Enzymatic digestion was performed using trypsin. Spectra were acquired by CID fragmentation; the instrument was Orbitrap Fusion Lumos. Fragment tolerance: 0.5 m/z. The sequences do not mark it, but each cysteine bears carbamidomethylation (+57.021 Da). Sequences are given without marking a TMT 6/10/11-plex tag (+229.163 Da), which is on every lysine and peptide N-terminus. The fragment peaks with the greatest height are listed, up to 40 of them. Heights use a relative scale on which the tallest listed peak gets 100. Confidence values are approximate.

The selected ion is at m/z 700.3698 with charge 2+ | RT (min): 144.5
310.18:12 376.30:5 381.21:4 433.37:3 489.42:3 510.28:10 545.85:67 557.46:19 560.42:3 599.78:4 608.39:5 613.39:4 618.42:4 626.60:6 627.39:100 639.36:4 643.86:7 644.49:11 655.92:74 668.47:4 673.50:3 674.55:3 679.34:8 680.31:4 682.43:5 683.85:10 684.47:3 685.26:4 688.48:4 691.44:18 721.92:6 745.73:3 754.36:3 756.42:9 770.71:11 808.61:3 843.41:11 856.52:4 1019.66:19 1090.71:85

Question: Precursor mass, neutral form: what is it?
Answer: M = (m/z − 1.00728) × 2 = 1398.725 Da.

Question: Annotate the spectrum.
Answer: 310.18: y3 +YGA, 381.21: y4 +A, 756.42: y7 +PDY, 843.41: y8 +S, 557.46: b3 +LTI, 644.49: b4 +S, 856.52: b6 +PD, 1019.66: b7 +Y, 1090.71: b8 +A, 626.60: b4-H2O, 691.44: precursor-H2O 2+

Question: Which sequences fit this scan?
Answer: {"LTISPDYAYGA": "very strong, 99%"}

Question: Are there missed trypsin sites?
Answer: Count: 0.

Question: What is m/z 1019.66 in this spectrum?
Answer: Peak m/z 1019.66 -> b7: the first 7 residues (LTISPDY), charge 1+.

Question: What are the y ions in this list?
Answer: y3, y4, y7 and y8.